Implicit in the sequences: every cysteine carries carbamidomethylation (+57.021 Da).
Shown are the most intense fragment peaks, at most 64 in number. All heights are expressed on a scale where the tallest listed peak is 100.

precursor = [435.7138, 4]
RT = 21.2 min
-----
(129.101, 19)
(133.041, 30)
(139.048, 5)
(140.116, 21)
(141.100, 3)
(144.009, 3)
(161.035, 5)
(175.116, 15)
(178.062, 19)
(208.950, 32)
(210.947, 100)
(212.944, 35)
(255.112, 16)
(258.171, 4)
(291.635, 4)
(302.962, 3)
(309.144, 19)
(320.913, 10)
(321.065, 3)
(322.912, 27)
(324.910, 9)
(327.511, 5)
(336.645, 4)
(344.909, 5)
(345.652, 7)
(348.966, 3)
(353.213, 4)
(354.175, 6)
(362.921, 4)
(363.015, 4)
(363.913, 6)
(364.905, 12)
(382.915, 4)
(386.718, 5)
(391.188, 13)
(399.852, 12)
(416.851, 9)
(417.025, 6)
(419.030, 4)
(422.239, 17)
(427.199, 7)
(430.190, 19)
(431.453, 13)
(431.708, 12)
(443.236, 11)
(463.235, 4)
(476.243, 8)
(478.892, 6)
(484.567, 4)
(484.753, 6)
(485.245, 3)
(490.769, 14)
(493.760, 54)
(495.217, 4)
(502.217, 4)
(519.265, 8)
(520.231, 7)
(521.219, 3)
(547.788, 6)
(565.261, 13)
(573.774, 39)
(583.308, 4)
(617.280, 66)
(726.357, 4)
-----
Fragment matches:
m/z 133.041: a1
m/z 175.116: y1
m/z 258.171: y4++
m/z 327.511: y8+++
m/z 386.718: y6++
m/z 422.239: y7++
m/z 431.453: precursor-NH3++++
m/z 431.708: precursor-NH3++++ 13C
m/z 484.567: y13+++
m/z 490.769: y8++
m/z 547.788: y9++
m/z 583.308: y10++
m/z 726.357: y13++
Possible sequences:
#1 CKDGNANHAQEALRR [strong]
Chemical formula: C68H114N28O24S
Monoisotopic mass: 1738.8281 Da
Error: -1.2 ppm
Explained intensity: 16%
Backbone bonds with an ion: 8 of 14

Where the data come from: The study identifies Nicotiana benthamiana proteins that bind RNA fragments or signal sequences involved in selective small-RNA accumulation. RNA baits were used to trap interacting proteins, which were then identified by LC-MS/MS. Experimental condition: organism: Nicotiana benthamiana. The protease used was trypsin. Fragmentation: HCD; instrument: Orbitrap Exploris 480.